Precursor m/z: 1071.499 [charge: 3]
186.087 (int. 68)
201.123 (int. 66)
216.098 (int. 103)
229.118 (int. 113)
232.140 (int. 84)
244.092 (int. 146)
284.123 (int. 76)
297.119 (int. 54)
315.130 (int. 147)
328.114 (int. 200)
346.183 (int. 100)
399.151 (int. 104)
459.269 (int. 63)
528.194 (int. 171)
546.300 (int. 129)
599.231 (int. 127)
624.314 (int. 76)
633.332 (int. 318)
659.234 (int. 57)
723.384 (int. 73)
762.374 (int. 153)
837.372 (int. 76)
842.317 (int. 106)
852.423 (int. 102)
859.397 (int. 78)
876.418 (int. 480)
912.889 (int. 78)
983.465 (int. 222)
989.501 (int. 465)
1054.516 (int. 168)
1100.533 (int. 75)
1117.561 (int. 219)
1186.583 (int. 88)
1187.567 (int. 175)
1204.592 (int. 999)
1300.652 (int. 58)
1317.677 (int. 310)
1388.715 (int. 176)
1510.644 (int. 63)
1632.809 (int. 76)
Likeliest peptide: SKGFGFVEMPDDAEANEAISQLNESSLNGR
Match confidence: 0.99
Theoretical neutral mass: 3211.4728 Da; Explained intensity: 91%; Bonds covered: 17 of 29; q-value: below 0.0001; Source protein: RNA-binding protein (CT1904.1, Q4W536); Residues: 41-70; Protein's organism: Chlorobaculum tepidum
Fragment matches:
186.087 (int. 68) "AN internal"
201.123 (int. 66) "IS internal"
216.098 (int. 103) "SQ internal"
229.118 (int. 113) "VE internal"
232.140 (int. 84) "y2"
244.092 (int. 146) "NE internal"
284.123 (int. 76) "unassigned"
297.119 (int. 54) "EAN-H2O internal"
315.130 (int. 147) "EAN internal"
328.114 (int. 200) "PDD internal"
346.183 (int. 100) "y3"
399.151 (int. 104) "PDDA internal"
459.269 (int. 63) "y4"
528.194 (int. 171) "PDDAE internal"
546.300 (int. 129) "y5"
599.231 (int. 127) "PDDAEA internal"
624.314 (int. 76) "b6"
633.332 (int. 318) "y6"
659.234 (int. 57) "unassigned"
723.384 (int. 73) "b7"
762.374 (int. 153) "y7"
837.372 (int. 76) "unassigned"
842.317 (int. 106) "unassigned"
852.423 (int. 102) "b8"
859.397 (int. 78) "y8-NH3"
876.418 (int. 480) "y8"
912.889 (int. 78) "b17++"
983.465 (int. 222) "b9"
989.501 (int. 465) "y9"
1054.516 (int. 168) "unassigned"
1100.533 (int. 75) "y10-NH3"
1117.561 (int. 219) "y10"
1186.583 (int. 88) "y11-H2O"
1187.567 (int. 175) "y11-NH3"
1204.592 (int. 999) "y11"
1300.652 (int. 58) "y12-NH3"
1317.677 (int. 310) "y12"
1388.715 (int. 176) "y13"
1510.644 (int. 63) "b14"
1632.809 (int. 76) "unassigned"

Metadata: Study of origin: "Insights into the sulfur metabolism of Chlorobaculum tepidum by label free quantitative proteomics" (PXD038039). Source organism: Chlorobaculum tepidum TLS. For digestion, trypsin was used. Fragmentation = HCD.